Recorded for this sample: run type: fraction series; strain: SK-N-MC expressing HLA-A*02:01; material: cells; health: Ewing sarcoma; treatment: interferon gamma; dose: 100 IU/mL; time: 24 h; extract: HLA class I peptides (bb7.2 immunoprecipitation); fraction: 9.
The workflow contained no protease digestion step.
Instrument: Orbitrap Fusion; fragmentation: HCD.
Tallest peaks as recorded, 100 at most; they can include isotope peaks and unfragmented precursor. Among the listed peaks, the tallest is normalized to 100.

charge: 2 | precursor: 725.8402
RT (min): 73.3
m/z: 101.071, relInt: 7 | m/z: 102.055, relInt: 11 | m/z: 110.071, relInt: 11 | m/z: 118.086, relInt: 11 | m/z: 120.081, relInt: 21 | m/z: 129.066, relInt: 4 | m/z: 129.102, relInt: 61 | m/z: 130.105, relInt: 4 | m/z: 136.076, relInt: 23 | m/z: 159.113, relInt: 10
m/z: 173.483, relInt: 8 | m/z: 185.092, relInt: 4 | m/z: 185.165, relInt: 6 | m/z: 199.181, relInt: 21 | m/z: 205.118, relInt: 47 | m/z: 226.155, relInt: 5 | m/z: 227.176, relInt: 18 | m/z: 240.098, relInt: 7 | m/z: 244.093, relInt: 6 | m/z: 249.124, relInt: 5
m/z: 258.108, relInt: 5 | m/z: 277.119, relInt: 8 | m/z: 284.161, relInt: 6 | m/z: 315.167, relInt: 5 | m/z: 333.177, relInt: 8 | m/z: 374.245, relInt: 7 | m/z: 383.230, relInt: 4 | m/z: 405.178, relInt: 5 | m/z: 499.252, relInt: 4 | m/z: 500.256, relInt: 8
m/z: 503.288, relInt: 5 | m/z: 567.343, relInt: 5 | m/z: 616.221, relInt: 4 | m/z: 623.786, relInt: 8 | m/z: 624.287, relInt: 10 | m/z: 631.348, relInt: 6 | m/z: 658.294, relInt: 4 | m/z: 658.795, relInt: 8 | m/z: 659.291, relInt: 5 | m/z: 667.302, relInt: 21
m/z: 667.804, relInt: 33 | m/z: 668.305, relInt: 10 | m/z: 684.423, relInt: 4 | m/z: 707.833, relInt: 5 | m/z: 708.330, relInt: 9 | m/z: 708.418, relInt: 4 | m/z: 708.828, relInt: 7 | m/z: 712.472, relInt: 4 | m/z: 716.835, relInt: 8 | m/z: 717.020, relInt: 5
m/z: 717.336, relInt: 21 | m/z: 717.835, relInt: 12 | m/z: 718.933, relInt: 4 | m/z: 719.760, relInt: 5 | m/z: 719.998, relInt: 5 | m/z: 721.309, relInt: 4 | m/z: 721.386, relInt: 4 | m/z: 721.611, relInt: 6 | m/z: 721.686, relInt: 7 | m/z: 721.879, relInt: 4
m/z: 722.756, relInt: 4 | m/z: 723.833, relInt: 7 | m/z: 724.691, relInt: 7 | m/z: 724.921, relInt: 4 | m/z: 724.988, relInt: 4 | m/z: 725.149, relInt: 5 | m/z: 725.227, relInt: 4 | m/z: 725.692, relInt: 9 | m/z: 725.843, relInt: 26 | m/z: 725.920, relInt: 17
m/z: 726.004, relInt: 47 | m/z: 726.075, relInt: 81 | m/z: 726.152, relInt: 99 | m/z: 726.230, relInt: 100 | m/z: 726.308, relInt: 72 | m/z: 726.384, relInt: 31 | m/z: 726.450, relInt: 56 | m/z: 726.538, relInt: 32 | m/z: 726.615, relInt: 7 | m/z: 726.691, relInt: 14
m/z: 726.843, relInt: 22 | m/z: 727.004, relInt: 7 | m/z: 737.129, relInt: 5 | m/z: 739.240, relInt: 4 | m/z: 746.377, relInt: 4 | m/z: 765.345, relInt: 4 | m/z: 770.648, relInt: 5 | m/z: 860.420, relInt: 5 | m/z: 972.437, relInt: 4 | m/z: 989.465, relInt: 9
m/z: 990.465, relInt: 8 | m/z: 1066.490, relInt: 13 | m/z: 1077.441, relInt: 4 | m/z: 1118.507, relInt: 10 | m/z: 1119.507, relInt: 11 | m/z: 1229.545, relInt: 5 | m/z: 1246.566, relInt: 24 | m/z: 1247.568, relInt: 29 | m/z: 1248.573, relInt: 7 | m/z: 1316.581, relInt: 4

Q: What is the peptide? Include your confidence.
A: {"ILFEQDNEEQSV": 0.99}

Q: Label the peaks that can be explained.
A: 118.086 is y1, 205.118 is y2, 333.177 is y3, 1077.441 is y9, 227.176 is b2, 374.245 is b3, 503.288 is b4, 631.348 is b5, 746.377 is b6, 860.420 is b7, 989.465 is b8, 1118.507 is b9, 1246.566 is b10, 315.167 is y3-H2O, 972.437 is b8-NH3, 1229.545 is b10-NH3, 1316.581 is b11-NH3, 199.181 is a2, 716.835 is precursor-H2O(2+), 717.336 is precursor-NH3(2+), 725.843 is precursor(2+), 405.178 is int(FEQ), 101.071 is imm(Q), 102.055 is imm(E), 120.081 is imm(F), 717.835 is precursor-NH3(2+) M+1, 990.465 is b8 M+1, 1119.507 is b9 M+1, 1247.568 is b10 M+1, 1248.573 is b10 M+2